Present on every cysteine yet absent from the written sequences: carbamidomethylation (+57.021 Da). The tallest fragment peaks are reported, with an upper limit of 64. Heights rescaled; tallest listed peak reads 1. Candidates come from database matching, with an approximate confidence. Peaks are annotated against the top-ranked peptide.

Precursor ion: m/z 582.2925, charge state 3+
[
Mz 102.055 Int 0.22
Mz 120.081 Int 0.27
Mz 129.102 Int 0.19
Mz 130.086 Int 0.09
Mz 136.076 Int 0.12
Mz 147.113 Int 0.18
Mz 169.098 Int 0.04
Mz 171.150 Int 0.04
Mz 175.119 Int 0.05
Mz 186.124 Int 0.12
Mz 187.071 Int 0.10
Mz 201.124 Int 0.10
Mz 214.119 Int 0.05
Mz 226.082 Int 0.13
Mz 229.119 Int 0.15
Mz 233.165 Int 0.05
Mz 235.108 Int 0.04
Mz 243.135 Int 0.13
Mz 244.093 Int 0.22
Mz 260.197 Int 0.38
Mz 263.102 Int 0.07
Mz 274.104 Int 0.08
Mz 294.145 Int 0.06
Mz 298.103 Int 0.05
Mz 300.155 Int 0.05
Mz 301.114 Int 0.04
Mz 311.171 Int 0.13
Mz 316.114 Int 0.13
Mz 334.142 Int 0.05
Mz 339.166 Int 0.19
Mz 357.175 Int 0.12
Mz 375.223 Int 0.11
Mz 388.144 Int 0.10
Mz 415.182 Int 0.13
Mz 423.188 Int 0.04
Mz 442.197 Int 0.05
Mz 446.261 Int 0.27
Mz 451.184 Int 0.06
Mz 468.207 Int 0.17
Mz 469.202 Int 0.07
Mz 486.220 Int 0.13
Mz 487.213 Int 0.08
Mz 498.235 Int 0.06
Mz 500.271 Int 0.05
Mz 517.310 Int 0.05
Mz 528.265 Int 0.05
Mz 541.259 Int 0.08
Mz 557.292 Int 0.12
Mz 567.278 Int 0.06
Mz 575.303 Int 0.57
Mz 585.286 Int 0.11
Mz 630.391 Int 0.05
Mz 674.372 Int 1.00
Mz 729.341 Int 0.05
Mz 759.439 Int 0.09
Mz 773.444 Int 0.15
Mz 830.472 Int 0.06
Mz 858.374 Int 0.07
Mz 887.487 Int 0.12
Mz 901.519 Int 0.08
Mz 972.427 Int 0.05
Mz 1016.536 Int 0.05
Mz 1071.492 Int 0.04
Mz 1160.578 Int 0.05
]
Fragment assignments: 147.113 [y1] | 260.197 [y2] | 375.223 [y3] | 446.261 [y4] | 575.303 [y5] | 674.372 [y6] | 773.444 [y7] | 887.487 [y8] | 1160.578 [y11] | 244.093 [b2] | 357.175 [b3] | 486.220 [b4] | 585.286 [b5] | 729.341 [b7] | 972.427 [b9] | 1071.492 [b10] | 129.102 [y1-H2O] | 130.086 [y1-NH3] | 557.292 [y5-H2O] | 226.082 [b2-H2O] | 339.166 [b3-H2O] | 468.207 [b4-H2O] | 567.278 [b5-H2O] | 102.055 [a1] | 186.124 [NV-CO internal] | 187.071 [GE internal] | 201.124 [EV-CO internal] | 214.119 [NV internal] | 229.119 [EV internal] | 243.135 [LE internal] | 274.104 [SGE internal] | 298.103 [EAD-H2O internal] | 300.155 [VEA internal] | 301.114 [GEN internal] | 316.114 [EAD internal] | 388.144 [SGEN internal] | 415.182 [VEAD internal]
Proposed peptide: ENLEVSGENVVEADLK, 99%
Molecular formula: C73H121N19O30; Precursor error: +1.7 ppm; Backbone bonds with an ion: 13 of 15; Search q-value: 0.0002; Protein: Cytochrome b-c1 complex subunit 2, mitochondrial (QCR2, P07257); Protein's organism: Saccharomyces cerevisiae; Neutral mass: 1743.856 Da

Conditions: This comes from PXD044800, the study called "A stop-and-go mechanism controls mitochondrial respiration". The sample analysed here came from Saccharomyces cerevisiae. Sample details: material: mitochondria. Proteins were subjected to digestion with trypsin. Tandem mass spectra were obtained on Orbitrap Exploris 480.